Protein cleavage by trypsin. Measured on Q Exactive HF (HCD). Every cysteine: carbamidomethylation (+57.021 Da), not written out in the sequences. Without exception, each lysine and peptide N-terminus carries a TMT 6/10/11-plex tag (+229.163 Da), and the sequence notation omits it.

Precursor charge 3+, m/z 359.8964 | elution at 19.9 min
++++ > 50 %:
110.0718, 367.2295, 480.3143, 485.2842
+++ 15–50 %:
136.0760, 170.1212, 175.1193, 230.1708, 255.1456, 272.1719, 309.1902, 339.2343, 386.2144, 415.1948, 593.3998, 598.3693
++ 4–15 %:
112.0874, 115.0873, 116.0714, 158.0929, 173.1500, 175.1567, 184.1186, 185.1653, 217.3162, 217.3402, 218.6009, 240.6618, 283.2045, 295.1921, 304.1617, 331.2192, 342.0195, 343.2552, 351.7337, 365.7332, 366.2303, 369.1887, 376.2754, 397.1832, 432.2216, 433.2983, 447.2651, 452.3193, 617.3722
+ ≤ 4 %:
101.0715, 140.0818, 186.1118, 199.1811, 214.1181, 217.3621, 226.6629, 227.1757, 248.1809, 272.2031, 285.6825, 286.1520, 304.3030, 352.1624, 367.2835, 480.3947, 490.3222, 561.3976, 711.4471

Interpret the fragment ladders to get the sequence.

A precursor at m/z 359.8964 with charge 3+ means a neutral mass of 1076.667 Da.

y series, reading in from the C-terminus, initial value water plus a proton (19.018):
y1 175.1193: +156.1015 = R
y2 272.1719: +97.0526 = P
y3 386.2144: +114.0425 = N
y4 485.2842: +99.0698 = V
y5 598.3693: +113.0851 = L/I
y6 711.4471: +113.0778 = L/I
What remains between the final y ion and the whole peptide (MH+)? 366.23 = H with the terminal +229.16

Reading from the N-terminal end, the b series starts at a proton (1.007):
b1 367.2295: +366.2222 = H with the terminal +229.16
b2 480.3143: +113.0848 = L/I
b3 593.3998: +113.0855 = L/I

Peptide: HLLVNPR | calculated mass: 1076.666 Da. These steps cannot tell L from I.

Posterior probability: 0.99
Fragment annotation:
  175.1193 y1
  272.1719 y2
  386.2144 y3
  485.2842 y4
  598.3693 y5
  711.4471 y6
  367.2295 b1
  184.1186 b1^2+
  480.3143 b2
  240.6618 b2^2+
  593.3998 b3
  158.0929 y1-17
  255.1456 y2-17
  369.1887 y3-17
  339.2343 a1
  452.3193 a2
  199.1811 internal LL-28
  214.1181 internal VN
  227.1757 internal LL
  110.0718 immonium H
  112.0874 immonium R-17
  230.1708 cleaved tag